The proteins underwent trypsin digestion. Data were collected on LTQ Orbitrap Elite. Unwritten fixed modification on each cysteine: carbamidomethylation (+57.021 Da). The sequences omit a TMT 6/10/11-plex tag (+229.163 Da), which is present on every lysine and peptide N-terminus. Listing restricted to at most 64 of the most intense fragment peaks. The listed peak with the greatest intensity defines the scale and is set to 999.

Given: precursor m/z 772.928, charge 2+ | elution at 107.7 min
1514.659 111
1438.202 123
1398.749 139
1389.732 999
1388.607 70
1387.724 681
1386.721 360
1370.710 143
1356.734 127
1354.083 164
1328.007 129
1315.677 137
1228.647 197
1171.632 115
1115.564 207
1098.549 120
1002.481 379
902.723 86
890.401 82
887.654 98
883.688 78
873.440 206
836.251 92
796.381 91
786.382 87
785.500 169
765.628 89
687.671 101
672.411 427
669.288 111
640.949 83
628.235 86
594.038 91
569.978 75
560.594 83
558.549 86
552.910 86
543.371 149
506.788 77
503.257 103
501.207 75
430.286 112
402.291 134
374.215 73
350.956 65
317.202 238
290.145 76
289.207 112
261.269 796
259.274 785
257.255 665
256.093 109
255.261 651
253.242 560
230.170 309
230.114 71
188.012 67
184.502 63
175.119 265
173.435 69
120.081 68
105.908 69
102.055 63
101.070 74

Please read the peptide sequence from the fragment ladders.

The precursor ion (m/z 772.928, charge 2+) has a neutral mass of 1543.841 Da.

y series, read from the C-terminus, starting from water plus a proton (19.018):
y1 175.119: +156.101 = R
y3 374.215: +199.096 = possibly A + Q (order not shown)
y4 503.257: +129.042 = E
y ion 873.440: +370.183 = unidentified residues
y ion 1002.481: +129.041 = E
y ion 1115.564: +113.083 = L/I
y ion 1228.647: +113.083 = L/I
Spacing between the final y ion and MH+: 316.20 = S with the terminal +229.16

b ladder from the N-terminus, baseline proton = 1.007:
b1 317.202: +316.195 = S with the terminal +229.16
b2 430.286: +113.084 = L/I
b3 543.371: +113.085 = L/I
b4 672.411: +129.040 = E
b5 785.500: +113.089 = L/I
b ion 1171.632: +386.132 = unidentified residues
Step from the last b ion to MH+ less water: 355.21 = unidentified residues

The complement of y 503.257 lies 257.10 from b 785.500: possibly A + W, or C(+57.02) + P, or E + Q (order not shown)

So far the sequence reads SLLEL(257.10 Da)E(199.096 Da)R, with masses in place of the unread parts. Any L could be I.

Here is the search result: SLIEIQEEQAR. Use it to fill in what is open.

257.10: QE, 257.101 by calculation
199.096: QA, 199.096 by calculation
Calculated mass 1543.841 Da; observed 1543.841 Da.

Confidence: confident
Interpreted peaks:
b4 672.41
y8 1002.48
intact tag 230.17
y1 175.12
b1 317.20
y9 1115.56
y7 873.44
y10 1228.65
b5 785.50
b3 543.37
a2 402.29
y9-NH3 1098.55
b8 1171.63
b2 430.29
a1 289.21
y4 503.26
imm Q 101.07
y3 374.22
imm E 102.06